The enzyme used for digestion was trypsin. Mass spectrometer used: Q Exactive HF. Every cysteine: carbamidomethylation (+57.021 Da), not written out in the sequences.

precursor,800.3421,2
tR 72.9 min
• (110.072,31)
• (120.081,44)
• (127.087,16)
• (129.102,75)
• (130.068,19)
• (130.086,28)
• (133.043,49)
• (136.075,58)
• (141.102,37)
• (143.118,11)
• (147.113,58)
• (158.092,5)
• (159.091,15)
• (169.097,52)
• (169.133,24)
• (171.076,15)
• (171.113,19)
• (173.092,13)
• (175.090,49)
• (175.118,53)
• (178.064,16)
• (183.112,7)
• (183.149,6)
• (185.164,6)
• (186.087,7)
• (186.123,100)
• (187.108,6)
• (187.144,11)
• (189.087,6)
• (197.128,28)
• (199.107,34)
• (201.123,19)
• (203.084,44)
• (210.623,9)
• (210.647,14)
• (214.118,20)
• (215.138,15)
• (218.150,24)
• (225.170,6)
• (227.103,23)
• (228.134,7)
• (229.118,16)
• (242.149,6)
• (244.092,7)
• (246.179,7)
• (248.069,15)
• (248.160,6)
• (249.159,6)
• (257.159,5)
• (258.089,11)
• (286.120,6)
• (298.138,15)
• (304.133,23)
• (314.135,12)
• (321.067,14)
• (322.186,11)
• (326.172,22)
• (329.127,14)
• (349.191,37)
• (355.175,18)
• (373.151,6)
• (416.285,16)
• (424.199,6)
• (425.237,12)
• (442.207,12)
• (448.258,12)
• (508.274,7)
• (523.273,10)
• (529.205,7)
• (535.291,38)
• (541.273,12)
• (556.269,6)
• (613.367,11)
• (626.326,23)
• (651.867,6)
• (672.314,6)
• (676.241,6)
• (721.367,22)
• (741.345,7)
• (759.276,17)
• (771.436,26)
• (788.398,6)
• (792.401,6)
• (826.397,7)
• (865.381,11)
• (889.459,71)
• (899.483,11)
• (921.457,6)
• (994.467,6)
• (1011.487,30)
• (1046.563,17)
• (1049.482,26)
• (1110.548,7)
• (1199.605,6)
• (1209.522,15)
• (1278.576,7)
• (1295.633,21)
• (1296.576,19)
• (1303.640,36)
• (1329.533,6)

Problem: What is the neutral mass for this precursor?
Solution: 1598.670 Da, i.e. (m/z − 1.00728) × 2.

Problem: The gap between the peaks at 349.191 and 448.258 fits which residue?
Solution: Subtraction gives 99.067, which matches the residue mass of valine (V) (99.068).

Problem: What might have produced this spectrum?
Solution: {"MATSCCPAWSVMAK": "99%"}

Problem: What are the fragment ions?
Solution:
- y(1)+, 147.11
- y(2)+, 218.15
- y(3)+, 349.19
- y(4)+, 448.26
- y(5)+, 535.29
- y(6)+, 721.37
- y(7)+, 792.40
- y(8)+, 889.46
- y(9)+, 1049.48
- y(10)+, 1209.52
- b(2)+, 203.08
- b(3)+, 304.13
- y(1)-H2O+, 129.10
- y(1)-NH3+, 130.09
- y(2)-NH3+, 201.12
- b(3)-H2O+, 286.12
- b(4)-H2O+, 373.15
- a(2)+, 175.09
- internal CPA, 329.13
- internal PAW, 355.18
- internal PAWS, 442.21
- internal PAWSV, 541.27
- internal PAWSVM, 672.31
- imm(C(cam)), 133.04
- imm(W), 159.09

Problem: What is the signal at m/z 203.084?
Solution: m/z 203.084: b(2)+, the first 2 residues (MA), charge 1+.

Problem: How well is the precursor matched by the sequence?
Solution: The theoretical m/z is 800.3430, which gives an error of -1.1 ppm.

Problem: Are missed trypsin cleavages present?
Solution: No missed cleavages.